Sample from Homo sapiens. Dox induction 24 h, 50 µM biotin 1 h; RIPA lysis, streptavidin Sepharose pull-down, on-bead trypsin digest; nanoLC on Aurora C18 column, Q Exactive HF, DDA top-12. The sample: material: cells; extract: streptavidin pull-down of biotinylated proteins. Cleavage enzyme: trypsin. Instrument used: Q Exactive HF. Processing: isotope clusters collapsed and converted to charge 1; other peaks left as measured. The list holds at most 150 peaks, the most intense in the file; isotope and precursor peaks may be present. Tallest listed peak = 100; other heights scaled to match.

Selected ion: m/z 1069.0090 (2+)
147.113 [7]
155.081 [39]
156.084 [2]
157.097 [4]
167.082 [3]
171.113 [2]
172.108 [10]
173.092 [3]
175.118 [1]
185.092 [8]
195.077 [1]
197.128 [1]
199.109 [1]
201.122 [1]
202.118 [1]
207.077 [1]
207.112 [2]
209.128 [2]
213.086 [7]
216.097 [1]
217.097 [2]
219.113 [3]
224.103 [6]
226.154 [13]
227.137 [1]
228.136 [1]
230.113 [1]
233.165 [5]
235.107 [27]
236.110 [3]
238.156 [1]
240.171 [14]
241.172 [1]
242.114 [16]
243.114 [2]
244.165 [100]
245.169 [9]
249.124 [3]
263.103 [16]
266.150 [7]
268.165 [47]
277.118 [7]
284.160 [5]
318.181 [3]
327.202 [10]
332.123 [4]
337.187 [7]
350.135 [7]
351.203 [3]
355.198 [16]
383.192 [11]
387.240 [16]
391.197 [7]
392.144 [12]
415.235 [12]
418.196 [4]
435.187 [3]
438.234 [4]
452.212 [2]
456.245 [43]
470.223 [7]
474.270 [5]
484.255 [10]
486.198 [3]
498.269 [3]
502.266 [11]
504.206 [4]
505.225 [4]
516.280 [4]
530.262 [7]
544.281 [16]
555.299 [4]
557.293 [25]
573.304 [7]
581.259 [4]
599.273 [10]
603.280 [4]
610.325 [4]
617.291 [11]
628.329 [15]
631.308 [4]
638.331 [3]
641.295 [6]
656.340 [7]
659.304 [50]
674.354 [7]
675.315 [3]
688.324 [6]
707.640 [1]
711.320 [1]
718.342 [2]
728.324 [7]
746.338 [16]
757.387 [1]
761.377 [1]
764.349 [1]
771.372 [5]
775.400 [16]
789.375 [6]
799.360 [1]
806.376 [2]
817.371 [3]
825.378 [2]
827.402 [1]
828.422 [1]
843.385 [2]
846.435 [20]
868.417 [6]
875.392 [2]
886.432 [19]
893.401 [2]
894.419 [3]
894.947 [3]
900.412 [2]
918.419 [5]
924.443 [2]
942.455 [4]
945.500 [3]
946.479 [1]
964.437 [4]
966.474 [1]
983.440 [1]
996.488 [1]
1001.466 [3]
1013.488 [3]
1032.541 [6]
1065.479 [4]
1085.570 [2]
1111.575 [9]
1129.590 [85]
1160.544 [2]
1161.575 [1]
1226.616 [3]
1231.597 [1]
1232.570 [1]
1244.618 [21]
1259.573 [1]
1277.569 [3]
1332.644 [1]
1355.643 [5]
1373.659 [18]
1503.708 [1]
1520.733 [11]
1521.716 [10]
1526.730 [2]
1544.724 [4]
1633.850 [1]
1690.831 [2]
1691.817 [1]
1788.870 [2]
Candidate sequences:
- DFSPGLFEDPSVAFATPDPK (prob. 0.99)
Modifications: none | Error: -0.8 ppm | Share of listed intensity explained: 68% | Organism: Homo sapiens
Fragment matches: y1+ at 147.113 | int(PG) at 155.081 | int(PG) iso1 at 156.084 | int(SP-CO) at 157.097 | int(SP-H2O) at 167.082 | int(GL) at 171.113 | int(AT) at 173.092 | int(SP) at 185.092 | int(TP) at 199.109 | int(DP) at 213.086 | int(AF) at 219.113 | int(SPG-H2O) at 224.103 | y2-H2O+ at 226.154 | y2-NH3+ at 227.137 | a2+ at 235.107 | a2+ iso1 at 236.110 | int(SPG) at 242.114 | y2+ at 244.165 | y2+ iso1 at 245.169 | int(FE-CO) at 249.124 | b2+ at 263.103 | int(PSV-H2O) at 266.150 | int(PGL) at 268.165 | int(FE) at 277.118 | int(PSV) at 284.160 | int(GLF) at 318.181 | b3-H2O+ at 332.123 | b3+ at 350.135 | int(SPGL) at 355.198 | int(AFAT) at 391.197 | int(FED) at 392.144 | int(PGLF) at 415.235 | y4-H2O+ at 438.234 | y4+ at 456.245 | b5-H2O+ at 486.198 | int(PSVAF) at 502.266 | b5+ at 504.206 | y5+ at 557.293 | int(PSVAFA) at 573.304 | y6-H2O+ at 610.325 | b6+ at 617.291 | y6+ at 628.329 | int(PGLFED) at 659.304 | y7-H2O+ at 757.387 | y7+ at 775.400 | y8-H2O+ at 828.422 | y8+ at 846.435 | b8-H2O+ at 875.392 | b8+ at 893.401 | y9+ at 945.500 | y10+ at 1032.541 | y11-H2O+ at 1111.575 | y11+ at 1129.590 | y12-H2O+ at 1226.616 | y12+ at 1244.618 | y13-H2O+ at 1355.643 | y13+ at 1373.659 | y14-NH3+ at 1503.708 | y14+ at 1520.733 | y16+ at 1690.831